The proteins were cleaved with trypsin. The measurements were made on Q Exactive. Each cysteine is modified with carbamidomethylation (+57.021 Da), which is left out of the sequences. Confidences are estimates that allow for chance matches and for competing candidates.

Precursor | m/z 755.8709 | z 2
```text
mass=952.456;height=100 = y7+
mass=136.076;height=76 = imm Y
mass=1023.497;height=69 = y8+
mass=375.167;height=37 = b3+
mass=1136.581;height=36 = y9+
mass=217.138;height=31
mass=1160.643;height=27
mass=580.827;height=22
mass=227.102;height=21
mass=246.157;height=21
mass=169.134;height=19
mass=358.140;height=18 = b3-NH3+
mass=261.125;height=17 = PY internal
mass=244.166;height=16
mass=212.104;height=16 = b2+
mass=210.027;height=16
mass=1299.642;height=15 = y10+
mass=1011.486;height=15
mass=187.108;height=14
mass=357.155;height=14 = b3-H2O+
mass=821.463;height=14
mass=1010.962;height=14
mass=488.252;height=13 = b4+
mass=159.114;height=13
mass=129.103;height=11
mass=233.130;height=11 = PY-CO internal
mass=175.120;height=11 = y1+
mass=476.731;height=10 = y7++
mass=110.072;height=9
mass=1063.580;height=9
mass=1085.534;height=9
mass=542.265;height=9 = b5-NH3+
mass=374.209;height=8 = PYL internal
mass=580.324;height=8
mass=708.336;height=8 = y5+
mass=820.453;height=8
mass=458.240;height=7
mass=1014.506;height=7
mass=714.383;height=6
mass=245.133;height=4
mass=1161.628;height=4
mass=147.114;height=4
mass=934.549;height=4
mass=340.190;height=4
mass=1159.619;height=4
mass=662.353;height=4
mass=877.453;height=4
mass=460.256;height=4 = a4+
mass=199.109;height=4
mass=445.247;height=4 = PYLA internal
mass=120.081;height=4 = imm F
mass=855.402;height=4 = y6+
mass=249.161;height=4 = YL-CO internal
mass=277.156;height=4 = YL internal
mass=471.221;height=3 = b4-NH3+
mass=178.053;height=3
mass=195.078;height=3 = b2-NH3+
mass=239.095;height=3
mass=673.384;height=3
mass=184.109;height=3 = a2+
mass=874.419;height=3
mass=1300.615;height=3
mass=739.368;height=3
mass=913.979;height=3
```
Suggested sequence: NPYLAPFEEFQR, near certain
Modifications: none
Elemental formula: C71H99N17O20
Monoisotopic mass: 1509.7252 Da
Backbone bonds with an ion: 7 of 11
Order not fixed by the main ion series: N1-P2, E8-Q11